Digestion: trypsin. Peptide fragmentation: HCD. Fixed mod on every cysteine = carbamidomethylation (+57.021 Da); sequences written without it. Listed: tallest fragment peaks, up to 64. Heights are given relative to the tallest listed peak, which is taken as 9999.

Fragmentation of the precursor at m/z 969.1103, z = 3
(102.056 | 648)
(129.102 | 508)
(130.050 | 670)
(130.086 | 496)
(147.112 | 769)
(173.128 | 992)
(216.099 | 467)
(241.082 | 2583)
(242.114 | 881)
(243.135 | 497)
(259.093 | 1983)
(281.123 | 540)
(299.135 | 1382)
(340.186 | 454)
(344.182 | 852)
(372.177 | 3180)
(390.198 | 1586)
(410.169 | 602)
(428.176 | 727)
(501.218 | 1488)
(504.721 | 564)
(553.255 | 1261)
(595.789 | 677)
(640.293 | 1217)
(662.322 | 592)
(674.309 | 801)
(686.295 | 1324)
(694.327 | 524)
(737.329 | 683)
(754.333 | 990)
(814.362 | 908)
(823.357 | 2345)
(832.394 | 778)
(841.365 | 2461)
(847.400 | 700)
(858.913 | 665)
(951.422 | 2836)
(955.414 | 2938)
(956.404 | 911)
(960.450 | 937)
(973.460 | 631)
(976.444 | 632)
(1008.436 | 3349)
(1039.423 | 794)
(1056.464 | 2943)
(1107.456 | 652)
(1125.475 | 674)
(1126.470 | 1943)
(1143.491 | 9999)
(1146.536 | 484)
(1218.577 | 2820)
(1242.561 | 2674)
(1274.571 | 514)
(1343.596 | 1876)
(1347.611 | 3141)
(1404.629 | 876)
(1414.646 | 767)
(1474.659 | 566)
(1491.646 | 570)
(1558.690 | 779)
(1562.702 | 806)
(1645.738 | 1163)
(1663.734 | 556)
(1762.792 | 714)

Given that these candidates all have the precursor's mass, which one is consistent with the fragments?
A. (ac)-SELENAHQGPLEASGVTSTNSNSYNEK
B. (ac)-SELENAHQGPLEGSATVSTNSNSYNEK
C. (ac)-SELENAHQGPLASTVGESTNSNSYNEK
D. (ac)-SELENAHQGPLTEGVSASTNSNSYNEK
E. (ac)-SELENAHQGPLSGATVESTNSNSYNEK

Answer: B
Matched b and y ions: 25 for A, 31 for B, 20 for C, 20 for D and 20 for E.

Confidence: 99%
Fragment ions: 102.056 = a(1)+, 129.102 = y(1)-H2O+, 130.050 = b(1)+, 130.086 = y(1)-NH3+, 147.112 = y(1)+, 216.099 = int. TN, 241.082 = b(2)-H2O+, 243.135 = int. EL, 259.093 = b(2)+, 340.186 = int. PLE, 344.182 = a(3)+, 372.177 = b(3)+, 390.198 = y(3)+, 501.218 = b(4)+, 504.721 = b(9)++, 553.255 = y(4)+, 640.293 = y(5)+, 674.309 = b(12)++, 686.295 = b(6)+, 737.329 = b(14)-H2O++, 754.333 = y(6)+, 823.357 = b(7)+, 832.394 = b(16)++, 841.365 = y(7)+, 951.422 = b(8)+, 955.414 = y(8)+, 1008.436 = b(9)+, 1039.423 = y(9)-NH3+, 1056.464 = y(9)+, 1125.475 = y(10)-H2O+, 1126.470 = y(10)-NH3+, 1143.491 = y(10)+, 1218.577 = b(11)+, 1242.561 = y(11)+, 1343.596 = y(12)+, 1347.611 = b(12)+, 1404.629 = b(13)+, 1414.646 = y(13)+, 1474.659 = b(14)-NH3+, 1491.646 = b(14)+, 1558.690 = y(15)+, 1562.702 = b(15)+, 1645.738 = b(16)-H2O+, 1663.734 = b(16)+, 1762.792 = b(17)+